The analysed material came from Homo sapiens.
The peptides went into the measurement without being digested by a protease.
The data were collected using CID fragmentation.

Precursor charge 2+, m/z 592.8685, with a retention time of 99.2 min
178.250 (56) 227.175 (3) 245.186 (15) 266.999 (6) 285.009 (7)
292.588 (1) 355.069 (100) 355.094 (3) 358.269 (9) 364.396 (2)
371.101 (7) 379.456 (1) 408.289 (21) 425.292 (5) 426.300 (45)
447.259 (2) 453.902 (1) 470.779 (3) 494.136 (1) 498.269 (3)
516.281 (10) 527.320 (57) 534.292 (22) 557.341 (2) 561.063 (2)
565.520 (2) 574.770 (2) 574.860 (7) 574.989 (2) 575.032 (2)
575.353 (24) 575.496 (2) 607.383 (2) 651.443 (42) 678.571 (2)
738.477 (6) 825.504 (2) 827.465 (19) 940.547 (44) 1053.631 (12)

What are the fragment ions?
  227.175 y2-H2O
  245.186 y2
  358.269 y3
  447.259 b4
  516.281 b5-H2O
  534.292 b5
  651.443 y6
  738.477 y7
  825.504 y8
  827.465 b8
  940.547 b9
  1053.631 b10

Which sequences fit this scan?
VLFSSPPVILL [almost certain]

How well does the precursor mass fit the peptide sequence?
Error in ppm: +0.7 (calculated m/z 592.8681).

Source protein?
Major prion protein (PRNP, P04156), residues 233 to 243.

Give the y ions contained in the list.
y2, y3, y6, y7 and y8.